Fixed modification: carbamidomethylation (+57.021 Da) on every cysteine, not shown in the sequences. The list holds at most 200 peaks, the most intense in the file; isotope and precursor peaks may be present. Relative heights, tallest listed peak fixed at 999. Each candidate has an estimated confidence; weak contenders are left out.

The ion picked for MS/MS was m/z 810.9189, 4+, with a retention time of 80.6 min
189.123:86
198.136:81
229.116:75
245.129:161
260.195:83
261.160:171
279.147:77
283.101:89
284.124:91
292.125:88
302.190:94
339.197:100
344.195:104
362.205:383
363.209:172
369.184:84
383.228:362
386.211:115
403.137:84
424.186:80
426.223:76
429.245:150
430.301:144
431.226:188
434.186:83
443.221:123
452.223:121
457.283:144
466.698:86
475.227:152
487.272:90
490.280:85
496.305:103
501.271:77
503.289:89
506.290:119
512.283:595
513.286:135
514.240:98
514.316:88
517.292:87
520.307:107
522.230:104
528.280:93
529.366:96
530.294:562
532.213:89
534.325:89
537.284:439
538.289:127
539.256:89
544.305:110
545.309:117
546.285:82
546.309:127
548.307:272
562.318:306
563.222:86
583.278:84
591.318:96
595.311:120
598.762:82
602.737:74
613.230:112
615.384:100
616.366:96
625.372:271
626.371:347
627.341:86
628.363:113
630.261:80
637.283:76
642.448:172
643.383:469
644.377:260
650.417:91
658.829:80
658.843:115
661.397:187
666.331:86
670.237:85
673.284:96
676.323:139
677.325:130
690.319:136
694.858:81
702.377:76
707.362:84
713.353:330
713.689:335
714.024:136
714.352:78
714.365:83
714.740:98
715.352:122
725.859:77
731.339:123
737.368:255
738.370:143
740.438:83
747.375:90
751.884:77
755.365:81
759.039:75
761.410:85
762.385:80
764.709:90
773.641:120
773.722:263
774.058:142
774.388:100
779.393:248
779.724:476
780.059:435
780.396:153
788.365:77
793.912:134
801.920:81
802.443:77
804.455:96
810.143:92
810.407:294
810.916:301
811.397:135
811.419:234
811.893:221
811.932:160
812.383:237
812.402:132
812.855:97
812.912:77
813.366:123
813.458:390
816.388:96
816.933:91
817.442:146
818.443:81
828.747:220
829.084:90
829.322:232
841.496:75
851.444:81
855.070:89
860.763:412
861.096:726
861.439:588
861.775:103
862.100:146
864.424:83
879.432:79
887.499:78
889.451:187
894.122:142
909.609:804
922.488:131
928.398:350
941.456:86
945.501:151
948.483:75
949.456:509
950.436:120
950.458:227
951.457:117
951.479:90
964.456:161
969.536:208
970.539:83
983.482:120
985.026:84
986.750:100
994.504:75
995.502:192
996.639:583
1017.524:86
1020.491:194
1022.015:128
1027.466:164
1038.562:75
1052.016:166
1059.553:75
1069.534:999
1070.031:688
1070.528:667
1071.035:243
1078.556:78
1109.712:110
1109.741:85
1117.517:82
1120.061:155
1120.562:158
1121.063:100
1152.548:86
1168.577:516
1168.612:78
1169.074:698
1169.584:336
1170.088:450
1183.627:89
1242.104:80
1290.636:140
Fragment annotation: 261.160 b2, 284.124 internal APD, 344.195 b3-H2O, 362.205 b3, 363.209 b3 iso1, 369.184 y6^2+, 431.226 internal SVPF, 457.283 b4-H2O, 475.227 y8^2+, 534.325 a5, 537.284 y4, 538.289 internal PTPLE, 544.305 b5-H2O, 562.318 b5, 643.383 b6-H2O, 661.397 b6, 666.331 y5, 713.353 y20^3+, 713.689 y20^3+ iso1, 714.024 y20^3+ iso2, 714.352 y20^3+ iso3, 737.368 y6, 738.370 y6 iso1, 740.438 b7-H2O, 779.393 y22^3+, 779.724 y22^3+ iso1, 780.059 y22^3+ iso2, 780.396 y22^3+ iso3, 810.916 precursor^4+, 860.763 y24^3+, 861.096 y24^3+ iso1, 864.424 y16^2+, 887.499 b8-H2O, 949.456 y8, 950.458 y8 iso1, 951.457 y8 iso2, 964.456 y18^2+, 1020.491 y9, 1069.534 y20^2+, 1070.031 y20^2+ iso1, 1070.528 y20^2+ iso2, 1071.035 y20^2+ iso3, 1120.061 y21^2+, 1120.562 y21^2+ iso1, 1121.063 y21^2+ iso2, 1168.577 y22^2+, 1169.074 y22^2+ iso1, 1169.584 y22^2+ iso2, 1170.088 y22^2+ iso3, 1242.104 y23^2+, 1290.636 y24^2+
Candidate: IFTLSVPFPTPLEAEIAHGSLAPDAEPHQR - 0.90
PTMs: none
Chemical formula: C148H226N38O44
Theoretical neutral mass: 3239.6615 Da
Share of listed intensity explained: 41%
Species: Homo sapiens
Specificity: one end was not made by the enzyme

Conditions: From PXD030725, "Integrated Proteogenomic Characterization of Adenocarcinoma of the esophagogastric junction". Organism(s): Homo sapiens. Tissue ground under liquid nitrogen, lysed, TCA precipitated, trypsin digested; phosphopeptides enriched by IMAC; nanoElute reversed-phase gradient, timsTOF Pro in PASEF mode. Recorded for this sample: material: esophagogastric junction tissue. Digestion of the proteins employed trypsin.